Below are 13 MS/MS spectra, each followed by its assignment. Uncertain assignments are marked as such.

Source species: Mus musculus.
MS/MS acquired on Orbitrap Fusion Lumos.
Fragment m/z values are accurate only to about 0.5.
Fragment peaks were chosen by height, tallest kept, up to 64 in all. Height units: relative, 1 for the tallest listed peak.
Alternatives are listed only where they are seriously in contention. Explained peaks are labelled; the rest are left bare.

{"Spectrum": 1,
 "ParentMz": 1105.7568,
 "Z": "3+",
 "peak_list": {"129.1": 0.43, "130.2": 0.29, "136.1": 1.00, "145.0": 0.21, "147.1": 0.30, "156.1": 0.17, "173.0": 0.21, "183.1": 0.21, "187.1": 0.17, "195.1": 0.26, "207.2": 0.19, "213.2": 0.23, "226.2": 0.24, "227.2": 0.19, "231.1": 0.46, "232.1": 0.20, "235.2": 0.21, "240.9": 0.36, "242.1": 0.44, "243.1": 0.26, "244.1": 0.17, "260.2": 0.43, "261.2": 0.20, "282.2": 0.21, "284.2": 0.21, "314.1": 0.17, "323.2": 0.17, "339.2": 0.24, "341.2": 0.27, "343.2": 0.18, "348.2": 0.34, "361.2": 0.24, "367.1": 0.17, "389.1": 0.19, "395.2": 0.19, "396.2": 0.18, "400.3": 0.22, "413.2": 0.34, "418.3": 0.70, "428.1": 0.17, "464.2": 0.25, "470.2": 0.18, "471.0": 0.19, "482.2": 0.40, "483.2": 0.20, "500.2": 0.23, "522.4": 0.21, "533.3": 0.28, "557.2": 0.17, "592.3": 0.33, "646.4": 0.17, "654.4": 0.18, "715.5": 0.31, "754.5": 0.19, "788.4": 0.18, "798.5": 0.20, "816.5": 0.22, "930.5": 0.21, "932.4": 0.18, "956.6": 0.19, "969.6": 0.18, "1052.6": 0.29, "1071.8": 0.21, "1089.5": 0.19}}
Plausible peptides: no peptide assigned
Measured neutral mass: 3314.249 Da

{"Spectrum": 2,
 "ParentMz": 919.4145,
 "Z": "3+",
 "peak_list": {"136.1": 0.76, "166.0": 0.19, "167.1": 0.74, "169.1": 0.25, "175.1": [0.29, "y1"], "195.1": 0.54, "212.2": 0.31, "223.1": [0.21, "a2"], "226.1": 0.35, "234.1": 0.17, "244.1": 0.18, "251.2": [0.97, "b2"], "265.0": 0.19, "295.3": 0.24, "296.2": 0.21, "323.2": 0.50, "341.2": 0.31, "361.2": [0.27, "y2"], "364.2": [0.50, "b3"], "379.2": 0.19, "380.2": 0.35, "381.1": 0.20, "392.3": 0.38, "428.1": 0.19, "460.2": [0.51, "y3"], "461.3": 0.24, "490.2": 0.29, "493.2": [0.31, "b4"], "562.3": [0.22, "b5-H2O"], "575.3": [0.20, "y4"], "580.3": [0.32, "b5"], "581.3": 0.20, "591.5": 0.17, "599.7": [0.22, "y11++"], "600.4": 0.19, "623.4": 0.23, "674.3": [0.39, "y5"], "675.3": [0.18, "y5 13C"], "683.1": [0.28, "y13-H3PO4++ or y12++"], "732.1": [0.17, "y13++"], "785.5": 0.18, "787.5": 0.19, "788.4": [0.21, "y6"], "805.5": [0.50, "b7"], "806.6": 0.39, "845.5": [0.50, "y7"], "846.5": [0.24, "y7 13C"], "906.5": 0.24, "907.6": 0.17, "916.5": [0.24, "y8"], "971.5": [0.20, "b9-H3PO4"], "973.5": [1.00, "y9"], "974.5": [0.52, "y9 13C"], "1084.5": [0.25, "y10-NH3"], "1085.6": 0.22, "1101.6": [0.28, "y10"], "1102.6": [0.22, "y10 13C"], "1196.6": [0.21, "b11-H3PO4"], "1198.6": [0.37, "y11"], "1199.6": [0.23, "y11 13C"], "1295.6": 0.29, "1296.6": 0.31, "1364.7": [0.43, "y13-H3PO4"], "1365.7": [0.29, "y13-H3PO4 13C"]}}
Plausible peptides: {"LHLESPQPS(+79.97)PQPS(+79.97)PQGAGNVDVWR": "highly likely, 95%"}
Modified residues: phosphorylation on S9 and phosphorylation on S13
Elemental formula: C114H176N34O42P2
Mass error: +2.2 ppm
Bond coverage: 17 of 23
Measured neutral mass: 2755.222 Da

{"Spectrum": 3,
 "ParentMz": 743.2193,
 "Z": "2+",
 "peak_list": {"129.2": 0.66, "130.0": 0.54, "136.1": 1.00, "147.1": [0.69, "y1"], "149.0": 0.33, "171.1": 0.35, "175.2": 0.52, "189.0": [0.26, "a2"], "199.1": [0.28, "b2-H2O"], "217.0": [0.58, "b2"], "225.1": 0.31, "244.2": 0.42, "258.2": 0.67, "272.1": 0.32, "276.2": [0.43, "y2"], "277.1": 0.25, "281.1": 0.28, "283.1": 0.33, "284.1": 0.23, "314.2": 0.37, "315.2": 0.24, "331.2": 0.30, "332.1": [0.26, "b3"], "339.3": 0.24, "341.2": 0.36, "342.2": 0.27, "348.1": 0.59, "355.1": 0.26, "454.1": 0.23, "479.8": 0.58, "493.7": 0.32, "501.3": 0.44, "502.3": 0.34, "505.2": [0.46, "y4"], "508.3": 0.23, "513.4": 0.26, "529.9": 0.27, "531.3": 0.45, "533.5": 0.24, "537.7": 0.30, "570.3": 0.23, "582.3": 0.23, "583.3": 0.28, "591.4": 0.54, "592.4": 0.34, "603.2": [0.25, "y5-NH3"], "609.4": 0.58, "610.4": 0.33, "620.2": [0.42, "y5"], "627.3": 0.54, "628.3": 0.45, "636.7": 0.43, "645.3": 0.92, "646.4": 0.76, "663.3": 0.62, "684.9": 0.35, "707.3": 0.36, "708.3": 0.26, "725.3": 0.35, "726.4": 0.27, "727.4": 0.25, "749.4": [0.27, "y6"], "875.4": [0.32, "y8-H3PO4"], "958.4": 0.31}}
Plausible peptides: {"TDDT(+79.97)S(+79.97)GEDNDEK": "highly likely, 95%"}
Modified residues: phosphorylation on T4 and phosphorylation on S5
Elemental formula: C49H78N14O35P2
Mass error: +0.8 ppm
Bond coverage: 7 of 11
Measured neutral mass: 1484.424 Da

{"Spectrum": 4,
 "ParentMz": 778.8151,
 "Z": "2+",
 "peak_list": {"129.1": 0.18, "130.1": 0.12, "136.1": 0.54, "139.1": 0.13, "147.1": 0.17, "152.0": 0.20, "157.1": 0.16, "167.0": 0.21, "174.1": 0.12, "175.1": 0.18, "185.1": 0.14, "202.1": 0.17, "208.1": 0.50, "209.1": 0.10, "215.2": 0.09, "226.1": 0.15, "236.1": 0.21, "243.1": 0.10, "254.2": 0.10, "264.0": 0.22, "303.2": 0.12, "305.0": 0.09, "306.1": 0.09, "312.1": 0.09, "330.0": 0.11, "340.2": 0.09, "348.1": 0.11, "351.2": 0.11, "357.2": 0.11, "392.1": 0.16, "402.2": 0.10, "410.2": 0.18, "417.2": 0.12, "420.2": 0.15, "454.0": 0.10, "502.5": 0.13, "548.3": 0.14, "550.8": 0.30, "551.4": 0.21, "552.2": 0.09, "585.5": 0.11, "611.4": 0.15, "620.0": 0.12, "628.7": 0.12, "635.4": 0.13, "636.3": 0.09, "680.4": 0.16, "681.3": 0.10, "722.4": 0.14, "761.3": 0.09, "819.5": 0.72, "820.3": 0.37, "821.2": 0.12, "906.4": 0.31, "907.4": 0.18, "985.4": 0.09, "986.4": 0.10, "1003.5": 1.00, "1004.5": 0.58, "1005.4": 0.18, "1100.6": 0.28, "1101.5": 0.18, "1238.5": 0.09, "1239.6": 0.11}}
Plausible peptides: no peptide assigned
Measured neutral mass: 1555.616 Da

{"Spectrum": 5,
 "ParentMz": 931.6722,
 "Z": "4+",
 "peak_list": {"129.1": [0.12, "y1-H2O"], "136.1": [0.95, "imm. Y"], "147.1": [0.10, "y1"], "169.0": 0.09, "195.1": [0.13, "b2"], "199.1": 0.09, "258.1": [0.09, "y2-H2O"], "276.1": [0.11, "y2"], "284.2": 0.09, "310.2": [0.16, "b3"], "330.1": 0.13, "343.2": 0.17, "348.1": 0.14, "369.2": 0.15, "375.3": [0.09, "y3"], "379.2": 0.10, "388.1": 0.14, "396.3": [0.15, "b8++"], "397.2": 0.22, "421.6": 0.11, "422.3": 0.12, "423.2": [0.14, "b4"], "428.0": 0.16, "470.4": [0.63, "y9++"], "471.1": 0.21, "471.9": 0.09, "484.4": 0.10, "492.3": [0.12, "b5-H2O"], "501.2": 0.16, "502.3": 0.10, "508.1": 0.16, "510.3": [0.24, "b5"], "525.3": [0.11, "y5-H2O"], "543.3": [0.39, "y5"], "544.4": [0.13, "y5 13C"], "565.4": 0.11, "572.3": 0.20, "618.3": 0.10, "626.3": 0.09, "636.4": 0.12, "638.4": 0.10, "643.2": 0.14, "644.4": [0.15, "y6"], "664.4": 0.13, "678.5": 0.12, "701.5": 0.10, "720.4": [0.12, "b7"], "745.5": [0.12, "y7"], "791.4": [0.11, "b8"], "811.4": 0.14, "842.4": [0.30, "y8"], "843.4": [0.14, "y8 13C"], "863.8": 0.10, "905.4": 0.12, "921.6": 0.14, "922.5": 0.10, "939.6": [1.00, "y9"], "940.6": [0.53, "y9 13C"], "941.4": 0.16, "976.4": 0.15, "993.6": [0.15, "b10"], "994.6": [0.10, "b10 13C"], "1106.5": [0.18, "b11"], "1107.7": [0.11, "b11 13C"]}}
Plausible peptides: {"GHDLSPLASDILTNTS(+79.97)GSMDEGDDYLPPTTPAVEK": "less likely, 25%", "GHDLSPLASDILTNTSGS(+79.97)MDEGDDYLPPTTPAVEK": "less likely, 25%", "GHDLSPLASDILT(+79.97)NTSGSMDEGDDYLPPTTPAVEK": "less likely, 20%", "GHDLSPLASDILTNT(+79.97)SGSMDEGDDYLPPTTPAVEK": "less likely, 20%"}
Too few site-determining ions to place the modification firmly.
Measured neutral mass: 3722.660 Da

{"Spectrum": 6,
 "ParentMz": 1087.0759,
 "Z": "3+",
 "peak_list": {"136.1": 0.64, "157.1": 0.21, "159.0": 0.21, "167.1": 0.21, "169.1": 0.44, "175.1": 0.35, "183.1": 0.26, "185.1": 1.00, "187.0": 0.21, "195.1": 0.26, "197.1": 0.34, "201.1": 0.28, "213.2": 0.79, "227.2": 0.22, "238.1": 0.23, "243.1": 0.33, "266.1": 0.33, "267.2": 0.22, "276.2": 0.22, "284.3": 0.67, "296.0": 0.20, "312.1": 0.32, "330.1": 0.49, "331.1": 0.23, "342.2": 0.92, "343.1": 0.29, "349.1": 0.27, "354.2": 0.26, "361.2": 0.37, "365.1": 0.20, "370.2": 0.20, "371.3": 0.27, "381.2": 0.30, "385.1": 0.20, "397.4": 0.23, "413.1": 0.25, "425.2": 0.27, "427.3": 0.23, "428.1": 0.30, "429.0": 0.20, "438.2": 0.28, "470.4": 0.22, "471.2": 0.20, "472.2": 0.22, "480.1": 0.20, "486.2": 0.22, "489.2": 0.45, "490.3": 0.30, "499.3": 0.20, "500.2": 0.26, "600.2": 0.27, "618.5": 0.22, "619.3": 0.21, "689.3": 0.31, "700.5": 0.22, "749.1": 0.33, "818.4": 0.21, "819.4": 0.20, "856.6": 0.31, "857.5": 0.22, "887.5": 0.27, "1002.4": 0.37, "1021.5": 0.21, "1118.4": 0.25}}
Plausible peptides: no peptide assigned
Measured neutral mass: 3258.206 Da

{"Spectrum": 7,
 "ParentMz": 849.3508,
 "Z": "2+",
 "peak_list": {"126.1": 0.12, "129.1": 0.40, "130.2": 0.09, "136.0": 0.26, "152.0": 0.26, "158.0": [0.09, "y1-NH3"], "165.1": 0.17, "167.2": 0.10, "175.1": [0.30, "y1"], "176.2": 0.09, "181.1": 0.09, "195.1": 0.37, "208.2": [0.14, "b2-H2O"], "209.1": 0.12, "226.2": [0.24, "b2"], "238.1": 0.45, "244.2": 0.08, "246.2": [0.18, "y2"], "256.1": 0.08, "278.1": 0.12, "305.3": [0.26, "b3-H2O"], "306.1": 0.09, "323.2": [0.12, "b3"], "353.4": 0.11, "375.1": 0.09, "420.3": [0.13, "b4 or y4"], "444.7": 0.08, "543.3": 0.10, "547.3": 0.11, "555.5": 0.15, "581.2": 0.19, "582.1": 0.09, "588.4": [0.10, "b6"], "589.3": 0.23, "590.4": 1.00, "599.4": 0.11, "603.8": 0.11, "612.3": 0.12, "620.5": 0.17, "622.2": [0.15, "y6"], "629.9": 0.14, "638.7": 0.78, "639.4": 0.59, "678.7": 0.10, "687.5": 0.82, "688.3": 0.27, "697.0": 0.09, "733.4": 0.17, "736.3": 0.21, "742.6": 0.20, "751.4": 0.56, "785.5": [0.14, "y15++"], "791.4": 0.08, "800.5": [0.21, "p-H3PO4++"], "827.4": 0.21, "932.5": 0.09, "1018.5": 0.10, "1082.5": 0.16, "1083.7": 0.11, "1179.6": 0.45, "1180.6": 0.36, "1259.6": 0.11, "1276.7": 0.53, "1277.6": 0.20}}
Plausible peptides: {"KPPPPAS(+79.97)PGS(+79.97)SDSSAR": "more likely than not, 70%", "KPPPPAS(+79.97)PGSS(+79.97)DSSAR": "less likely, 15%"}
Too few site-determining ions to place the modification firmly.
Measured neutral mass: 1696.687 Da

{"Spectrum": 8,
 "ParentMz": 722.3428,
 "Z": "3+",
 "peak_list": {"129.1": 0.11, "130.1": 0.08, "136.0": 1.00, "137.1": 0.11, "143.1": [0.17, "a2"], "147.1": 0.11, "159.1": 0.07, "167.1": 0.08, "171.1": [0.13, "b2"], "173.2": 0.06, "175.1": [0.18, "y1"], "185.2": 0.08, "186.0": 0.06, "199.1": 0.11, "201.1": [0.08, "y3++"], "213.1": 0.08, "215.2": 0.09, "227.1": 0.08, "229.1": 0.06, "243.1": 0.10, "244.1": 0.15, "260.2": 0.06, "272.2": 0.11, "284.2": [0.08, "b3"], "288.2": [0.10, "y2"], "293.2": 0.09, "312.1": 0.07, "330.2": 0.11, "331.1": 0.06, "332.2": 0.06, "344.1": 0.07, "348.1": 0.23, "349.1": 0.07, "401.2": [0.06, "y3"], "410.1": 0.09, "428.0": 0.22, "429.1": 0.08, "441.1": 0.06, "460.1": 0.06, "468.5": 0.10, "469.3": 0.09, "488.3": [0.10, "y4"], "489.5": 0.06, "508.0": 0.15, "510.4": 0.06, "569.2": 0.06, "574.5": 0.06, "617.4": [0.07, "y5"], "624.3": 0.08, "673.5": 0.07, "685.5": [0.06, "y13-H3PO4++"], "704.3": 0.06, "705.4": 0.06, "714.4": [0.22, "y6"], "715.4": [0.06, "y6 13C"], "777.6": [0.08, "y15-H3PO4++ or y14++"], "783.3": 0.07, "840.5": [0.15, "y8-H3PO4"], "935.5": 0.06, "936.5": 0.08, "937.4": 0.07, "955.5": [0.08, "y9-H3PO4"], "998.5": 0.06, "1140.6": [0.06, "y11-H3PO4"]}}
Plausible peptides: {"AVLETPSTQGQDGS(+79.97)PESLIR": "almost certain, 99%"}
Modified residues: phosphorylation on S14
Elemental formula: C87H146N25O37P
Mass error: +0.8 ppm
Bond coverage: 8 of 19
Measured neutral mass: 2164.007 Da

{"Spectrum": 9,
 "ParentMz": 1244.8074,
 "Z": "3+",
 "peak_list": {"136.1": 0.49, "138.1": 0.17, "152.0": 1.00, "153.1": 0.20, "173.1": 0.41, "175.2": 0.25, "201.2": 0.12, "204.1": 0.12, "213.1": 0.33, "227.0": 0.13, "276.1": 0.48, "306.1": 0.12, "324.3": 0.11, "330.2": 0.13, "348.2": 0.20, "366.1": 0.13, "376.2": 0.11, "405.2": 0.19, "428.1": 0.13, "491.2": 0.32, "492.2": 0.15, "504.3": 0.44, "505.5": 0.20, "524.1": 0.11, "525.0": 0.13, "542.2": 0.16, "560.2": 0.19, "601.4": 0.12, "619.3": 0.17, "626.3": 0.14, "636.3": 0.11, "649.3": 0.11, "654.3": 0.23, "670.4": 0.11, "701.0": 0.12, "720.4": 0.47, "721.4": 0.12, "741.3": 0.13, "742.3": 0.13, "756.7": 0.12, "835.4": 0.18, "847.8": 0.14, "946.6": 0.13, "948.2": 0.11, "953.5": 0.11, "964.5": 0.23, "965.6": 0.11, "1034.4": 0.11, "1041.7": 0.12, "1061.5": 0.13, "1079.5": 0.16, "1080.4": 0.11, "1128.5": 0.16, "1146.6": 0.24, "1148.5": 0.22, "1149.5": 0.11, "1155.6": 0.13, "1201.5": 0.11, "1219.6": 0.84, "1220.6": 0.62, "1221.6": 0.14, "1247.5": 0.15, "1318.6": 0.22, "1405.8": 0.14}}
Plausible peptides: unknown
Measured neutral mass: 3731.400 Da

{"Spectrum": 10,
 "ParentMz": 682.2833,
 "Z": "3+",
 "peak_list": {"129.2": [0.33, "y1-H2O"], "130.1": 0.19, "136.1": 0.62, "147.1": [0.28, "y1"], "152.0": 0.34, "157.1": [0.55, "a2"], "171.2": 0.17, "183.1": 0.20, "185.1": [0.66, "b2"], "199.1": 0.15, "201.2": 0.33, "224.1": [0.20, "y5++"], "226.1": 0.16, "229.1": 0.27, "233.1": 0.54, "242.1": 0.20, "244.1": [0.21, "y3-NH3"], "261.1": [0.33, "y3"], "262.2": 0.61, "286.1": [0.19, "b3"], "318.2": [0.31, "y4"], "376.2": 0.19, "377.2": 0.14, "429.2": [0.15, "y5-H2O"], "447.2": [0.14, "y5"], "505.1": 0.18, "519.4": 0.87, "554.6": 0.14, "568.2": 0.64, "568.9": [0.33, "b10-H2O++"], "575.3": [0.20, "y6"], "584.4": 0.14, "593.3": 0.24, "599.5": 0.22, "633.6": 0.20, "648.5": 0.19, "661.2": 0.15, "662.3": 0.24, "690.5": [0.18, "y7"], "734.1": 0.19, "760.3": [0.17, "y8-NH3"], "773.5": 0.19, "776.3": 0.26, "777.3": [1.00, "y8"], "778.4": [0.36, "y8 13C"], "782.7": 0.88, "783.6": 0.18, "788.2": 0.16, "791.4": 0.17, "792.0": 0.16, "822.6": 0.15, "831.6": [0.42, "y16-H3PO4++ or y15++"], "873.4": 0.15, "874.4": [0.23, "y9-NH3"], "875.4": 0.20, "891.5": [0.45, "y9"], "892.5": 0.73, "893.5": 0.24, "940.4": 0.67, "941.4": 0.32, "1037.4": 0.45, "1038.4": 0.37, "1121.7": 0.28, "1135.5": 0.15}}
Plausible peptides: {"SPTPS(+79.97)LS(+79.97)PARNSDQEGGGK": "about even, 55%", "SPTPSLS(+79.97)PARNS(+79.97)DQEGGGK": "less likely, 25%", "SPT(+79.97)PSLS(+79.97)PARNSDQEGGGK": "less likely, 15%"}
Too few site-determining ions to place the modification firmly.
Measured neutral mass: 2043.828 Da

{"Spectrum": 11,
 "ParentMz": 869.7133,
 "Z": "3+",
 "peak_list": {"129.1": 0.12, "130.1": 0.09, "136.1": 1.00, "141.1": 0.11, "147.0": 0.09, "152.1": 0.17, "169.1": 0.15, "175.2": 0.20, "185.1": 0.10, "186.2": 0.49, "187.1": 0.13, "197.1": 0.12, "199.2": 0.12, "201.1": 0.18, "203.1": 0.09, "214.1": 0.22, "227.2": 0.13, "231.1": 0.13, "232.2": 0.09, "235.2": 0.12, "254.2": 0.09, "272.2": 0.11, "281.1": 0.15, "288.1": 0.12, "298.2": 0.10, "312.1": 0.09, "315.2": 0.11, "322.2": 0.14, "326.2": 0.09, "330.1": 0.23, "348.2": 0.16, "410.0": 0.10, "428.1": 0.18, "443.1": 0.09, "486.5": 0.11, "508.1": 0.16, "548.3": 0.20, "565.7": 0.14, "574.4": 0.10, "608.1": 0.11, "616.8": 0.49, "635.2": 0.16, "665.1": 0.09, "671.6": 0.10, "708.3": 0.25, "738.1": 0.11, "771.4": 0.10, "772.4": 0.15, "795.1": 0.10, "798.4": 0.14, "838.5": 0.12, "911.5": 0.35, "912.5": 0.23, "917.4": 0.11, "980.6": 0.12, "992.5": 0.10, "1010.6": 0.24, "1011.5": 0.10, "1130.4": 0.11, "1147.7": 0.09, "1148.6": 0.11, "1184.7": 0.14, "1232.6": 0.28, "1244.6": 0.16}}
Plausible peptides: none found
Measured neutral mass: 2606.118 Da

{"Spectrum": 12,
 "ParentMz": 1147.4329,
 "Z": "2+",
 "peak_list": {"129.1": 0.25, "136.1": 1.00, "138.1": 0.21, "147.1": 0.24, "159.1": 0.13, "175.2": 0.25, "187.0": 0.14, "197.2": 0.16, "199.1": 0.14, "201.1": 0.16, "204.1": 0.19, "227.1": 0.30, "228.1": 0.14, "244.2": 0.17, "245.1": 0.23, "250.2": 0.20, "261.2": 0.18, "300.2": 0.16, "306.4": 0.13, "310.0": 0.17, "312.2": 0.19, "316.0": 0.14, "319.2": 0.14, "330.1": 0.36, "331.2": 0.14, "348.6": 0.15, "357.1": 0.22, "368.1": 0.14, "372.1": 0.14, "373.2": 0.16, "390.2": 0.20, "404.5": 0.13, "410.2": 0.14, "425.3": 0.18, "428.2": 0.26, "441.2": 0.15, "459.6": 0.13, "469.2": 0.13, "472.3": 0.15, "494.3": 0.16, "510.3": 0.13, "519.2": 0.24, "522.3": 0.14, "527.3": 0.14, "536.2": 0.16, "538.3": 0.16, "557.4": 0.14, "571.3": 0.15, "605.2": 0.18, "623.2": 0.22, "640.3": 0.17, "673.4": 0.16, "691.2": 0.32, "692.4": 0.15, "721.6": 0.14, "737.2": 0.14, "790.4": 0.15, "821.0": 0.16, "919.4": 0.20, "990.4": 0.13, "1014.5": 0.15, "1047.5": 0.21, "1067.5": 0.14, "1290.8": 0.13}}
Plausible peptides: no confident match
Measured neutral mass: 2292.851 Da

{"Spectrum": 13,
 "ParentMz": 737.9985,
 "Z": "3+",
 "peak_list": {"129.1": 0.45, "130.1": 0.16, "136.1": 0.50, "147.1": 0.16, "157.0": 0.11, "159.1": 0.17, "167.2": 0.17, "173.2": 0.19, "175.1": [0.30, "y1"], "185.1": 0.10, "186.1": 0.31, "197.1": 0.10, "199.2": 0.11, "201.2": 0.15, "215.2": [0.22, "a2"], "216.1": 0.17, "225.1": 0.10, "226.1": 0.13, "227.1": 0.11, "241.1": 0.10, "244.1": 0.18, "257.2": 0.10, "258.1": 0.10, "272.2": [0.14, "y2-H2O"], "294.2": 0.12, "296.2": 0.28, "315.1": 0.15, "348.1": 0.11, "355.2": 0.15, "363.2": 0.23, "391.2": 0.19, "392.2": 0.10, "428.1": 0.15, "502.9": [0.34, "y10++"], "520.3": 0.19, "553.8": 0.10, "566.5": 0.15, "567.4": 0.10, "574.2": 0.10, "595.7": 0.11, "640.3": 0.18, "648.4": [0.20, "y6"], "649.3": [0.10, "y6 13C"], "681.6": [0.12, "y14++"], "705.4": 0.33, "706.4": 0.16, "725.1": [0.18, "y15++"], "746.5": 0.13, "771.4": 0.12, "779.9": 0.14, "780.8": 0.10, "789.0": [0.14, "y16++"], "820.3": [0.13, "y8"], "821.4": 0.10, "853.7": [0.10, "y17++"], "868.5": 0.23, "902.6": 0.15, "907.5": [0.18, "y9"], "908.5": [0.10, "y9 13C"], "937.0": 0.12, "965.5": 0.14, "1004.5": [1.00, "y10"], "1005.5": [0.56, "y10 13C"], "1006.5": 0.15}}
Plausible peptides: {"ELS(+79.97)PEQSTAGKPSDGSSALDR": "almost certain, 98%"}
Modified residues: phosphorylation on S3
Elemental formula: C86H143N26O40P
Mass error: +2.0 ppm
Bond coverage: 9 of 20
Measured neutral mass: 2210.974 Da